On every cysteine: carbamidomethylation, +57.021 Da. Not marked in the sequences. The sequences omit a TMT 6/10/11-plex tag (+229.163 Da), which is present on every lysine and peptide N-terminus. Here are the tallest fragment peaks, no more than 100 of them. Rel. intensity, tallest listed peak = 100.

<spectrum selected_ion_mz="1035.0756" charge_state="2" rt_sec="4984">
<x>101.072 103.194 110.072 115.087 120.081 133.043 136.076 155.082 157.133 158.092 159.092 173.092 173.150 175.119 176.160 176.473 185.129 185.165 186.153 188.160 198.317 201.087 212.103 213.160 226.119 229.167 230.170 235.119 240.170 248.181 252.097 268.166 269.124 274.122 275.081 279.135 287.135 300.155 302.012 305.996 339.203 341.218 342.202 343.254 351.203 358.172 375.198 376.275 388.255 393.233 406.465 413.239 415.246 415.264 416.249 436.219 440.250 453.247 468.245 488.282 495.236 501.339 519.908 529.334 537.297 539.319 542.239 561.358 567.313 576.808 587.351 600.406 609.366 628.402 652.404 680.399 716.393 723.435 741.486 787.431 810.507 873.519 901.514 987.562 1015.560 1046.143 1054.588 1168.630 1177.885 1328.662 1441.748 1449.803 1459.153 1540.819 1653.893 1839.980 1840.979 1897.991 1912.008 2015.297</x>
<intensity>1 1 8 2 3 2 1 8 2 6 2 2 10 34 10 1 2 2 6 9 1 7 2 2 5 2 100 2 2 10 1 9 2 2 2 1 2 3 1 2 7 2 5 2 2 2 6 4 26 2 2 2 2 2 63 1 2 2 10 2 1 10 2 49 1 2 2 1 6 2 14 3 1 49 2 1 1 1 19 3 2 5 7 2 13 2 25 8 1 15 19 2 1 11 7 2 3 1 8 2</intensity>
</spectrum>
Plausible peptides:
#1 WLVLCNPGLAEVIAER (confidence 99%)
PTMs: only the fixed ones
Chemical formula: C91[13C]4H154N23[15N]O25S
Theoretical neutral mass: 2068.1342 Da
Precursor mass error: +1.2 ppm
Matched intensity: 80%
Bond coverage: 12 of 15
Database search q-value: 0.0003
From protein: Glycogen phosphorylase, muscle form (Pygm, Q9WUB3)
Position in protein: 492-507
Measured neutral mass: 2068.137 Da
Order not shown by the fragments: P7-L9, A14-E15
Fragment assignments: C(cam) immonium at 133.04 | internal PG at 155.08 | internal LA-CO at 157.13 | y1-NH3 at 158.09 | W immonium at 159.09 | internal AE-CO at 173.09 | y1 at 175.12 | internal LA at 185.13 | internal LV-CO at 185.17 | internal AE at 201.09 | internal NP at 212.10 | internal LV at 213.16 | whole tag at 230.17 | internal PGL at 268.17 | internal NPG at 269.12 | internal LC at 274.12 | internal CN at 275.08 | y2-NH3 at 287.14 | internal AEV at 300.16 | internal PGLA at 339.20 | internal EVI at 342.20 | y3-NH3 at 358.17 | y3 at 375.20 | a1 at 388.26 | internal LAEV at 413.24 | b1 at 416.25 | internal PGLAE at 468.25 | y4 at 488.28 | a2 at 501.34 | b2 at 529.33 | internal PGLAEV at 567.31 | y5 at 587.35 | a3 at 600.41 | b3 at 628.40 | y6 at 716.39 | b4 at 741.49 | y7 at 787.43 | a5 at 873.52 | b5 at 901.51 | a6 at 987.56 | b6 at 1015.56 | y10 at 1054.59 | y11 at 1168.63 | y12 at 1328.66 | y13 at 1441.75 | y14 at 1540.82 | y15 at 1653.89

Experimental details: Species sampled: Mus musculus. Experimental condition: strain: C57BL/6J; material: heart left ventricle. Proteins were cut into peptides with trypsin. Fragmentation: HCD; instrument: Q Exactive.